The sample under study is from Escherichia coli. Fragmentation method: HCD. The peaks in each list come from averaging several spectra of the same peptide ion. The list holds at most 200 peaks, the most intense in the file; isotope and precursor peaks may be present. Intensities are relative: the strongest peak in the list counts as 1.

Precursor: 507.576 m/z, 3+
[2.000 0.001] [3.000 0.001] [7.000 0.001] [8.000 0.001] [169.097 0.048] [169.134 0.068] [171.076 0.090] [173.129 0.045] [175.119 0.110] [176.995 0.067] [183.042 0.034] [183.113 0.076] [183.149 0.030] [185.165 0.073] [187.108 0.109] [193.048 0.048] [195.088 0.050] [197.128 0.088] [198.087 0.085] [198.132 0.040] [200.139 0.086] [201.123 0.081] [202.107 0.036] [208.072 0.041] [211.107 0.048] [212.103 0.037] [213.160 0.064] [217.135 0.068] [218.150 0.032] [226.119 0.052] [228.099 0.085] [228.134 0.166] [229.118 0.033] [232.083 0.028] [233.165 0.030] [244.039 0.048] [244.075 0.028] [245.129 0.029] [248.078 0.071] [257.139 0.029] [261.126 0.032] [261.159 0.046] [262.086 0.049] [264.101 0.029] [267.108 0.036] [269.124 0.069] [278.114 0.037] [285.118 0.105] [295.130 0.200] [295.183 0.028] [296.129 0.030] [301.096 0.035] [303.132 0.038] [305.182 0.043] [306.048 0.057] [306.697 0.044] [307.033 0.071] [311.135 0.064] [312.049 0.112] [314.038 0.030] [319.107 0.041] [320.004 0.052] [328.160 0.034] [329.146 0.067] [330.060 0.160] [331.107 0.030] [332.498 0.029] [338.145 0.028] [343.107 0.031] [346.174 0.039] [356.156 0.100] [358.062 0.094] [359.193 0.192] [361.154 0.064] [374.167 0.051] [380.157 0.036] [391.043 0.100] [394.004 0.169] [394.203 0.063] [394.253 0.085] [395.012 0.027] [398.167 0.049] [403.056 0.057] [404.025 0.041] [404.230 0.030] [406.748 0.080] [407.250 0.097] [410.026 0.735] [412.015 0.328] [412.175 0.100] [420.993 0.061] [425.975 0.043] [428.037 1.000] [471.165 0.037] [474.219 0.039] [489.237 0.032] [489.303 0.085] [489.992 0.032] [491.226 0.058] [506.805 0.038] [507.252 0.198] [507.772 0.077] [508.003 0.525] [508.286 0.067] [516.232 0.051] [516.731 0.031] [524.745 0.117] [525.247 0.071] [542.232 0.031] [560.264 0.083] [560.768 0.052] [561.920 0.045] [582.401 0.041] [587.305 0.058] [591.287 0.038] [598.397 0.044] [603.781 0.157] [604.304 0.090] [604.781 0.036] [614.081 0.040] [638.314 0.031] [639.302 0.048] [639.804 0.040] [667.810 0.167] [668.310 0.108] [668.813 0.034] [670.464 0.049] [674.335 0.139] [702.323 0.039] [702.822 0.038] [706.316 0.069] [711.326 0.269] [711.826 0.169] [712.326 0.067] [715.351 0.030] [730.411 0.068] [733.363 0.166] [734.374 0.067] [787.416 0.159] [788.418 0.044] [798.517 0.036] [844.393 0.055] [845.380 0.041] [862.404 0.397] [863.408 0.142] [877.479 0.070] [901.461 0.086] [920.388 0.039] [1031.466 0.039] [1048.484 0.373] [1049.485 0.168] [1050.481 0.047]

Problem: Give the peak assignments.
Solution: b2-H2O 169.097 | b2 187.108 | b3-H2O 226.119 | internal SGAS 303.132 | y7-NH3++ 516.232 | y7-NH3++ iso1 516.731 | y7++ 524.745 | y7++ iso1 525.247 | y8++ 560.264 | y8++ iso1 560.768 | y9++ 603.781 | y10++ 639.302 | y10++ iso1 639.804 | y11++ 667.810 | y11++ iso1 668.310 | y11++ iso2 668.813 | y12-H2O++ 702.323 | y12-H2O++ iso1 702.822 | y12++ 711.326 | y12++ iso1 711.826 | y12++ iso2 712.326 | y5-H2O 715.351 | y5 733.363 | y5 iso1 734.374 | y6-H2O 844.393 | y6-NH3 845.380 | y6 862.404 | y6 iso1 863.408 | y7-NH3 1031.466 | y7 1048.484 | y7 iso1 1049.485 | y7 iso2 1050.481

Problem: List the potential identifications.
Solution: VSGASAWEEDRWK 0.99

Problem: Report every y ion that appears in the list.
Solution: y5, y6, y7, y8, y9, y10, y11 and y12.

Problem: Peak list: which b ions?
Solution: b2.

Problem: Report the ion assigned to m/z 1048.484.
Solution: Peak m/z 1048.484 -> y7: the last 7 residues (WEEDRWK), charge 1+.